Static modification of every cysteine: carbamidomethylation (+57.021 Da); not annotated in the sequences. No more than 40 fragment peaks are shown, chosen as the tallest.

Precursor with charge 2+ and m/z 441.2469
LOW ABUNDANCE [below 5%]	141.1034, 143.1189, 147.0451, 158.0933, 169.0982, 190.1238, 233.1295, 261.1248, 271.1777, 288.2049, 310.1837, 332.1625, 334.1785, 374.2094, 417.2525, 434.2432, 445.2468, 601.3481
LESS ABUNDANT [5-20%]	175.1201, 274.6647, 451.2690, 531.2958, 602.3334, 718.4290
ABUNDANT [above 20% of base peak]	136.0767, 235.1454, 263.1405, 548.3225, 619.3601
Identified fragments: y1 +R (175.1201), y2 +L (288.2049), y3 +Y (451.2690), y4 +P (548.3225), y4^2 (274.6647), y5 +A (619.3601), y5^2 (310.1837), y6 +V (718.4290), b2 +YV (263.1405), b3 +A (334.1785), y1-NH3 (158.0933), y2-NH3 (271.1777), y3-NH3 (434.2432), y4-NH3 (531.2958), y5-NH3 (602.3334), a2 (235.1454), internal AP-CO (141.1034), internal AP (169.0982), internal PY-CO (233.1295), internal PY (261.1248), internal APY (332.1625), internal PYL (374.2094), internal APYL (445.2468), immonium Y (136.0767)
Leading candidate: YVAPYLR (confidence 0.99)
Modified residues: none
Calculated mass: 880.4807 Da
Explained intensity: 98%
Bond coverage: 6 of 6
Species: Trichoplusia ni
Residues the ladder does not order: none

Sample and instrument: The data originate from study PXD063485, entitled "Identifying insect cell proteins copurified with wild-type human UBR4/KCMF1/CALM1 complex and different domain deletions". Sample: Trichoplusia ni. The sample: strain: High Five cells; material: purified recombinant human UBR4/KCMF1/CALM1 complex with copurified insect proteins; extract: HisTrap affinity and size-exclusion purification. Digestion: trypsin. Instrument: Orbitrap Exploris 480, HCD.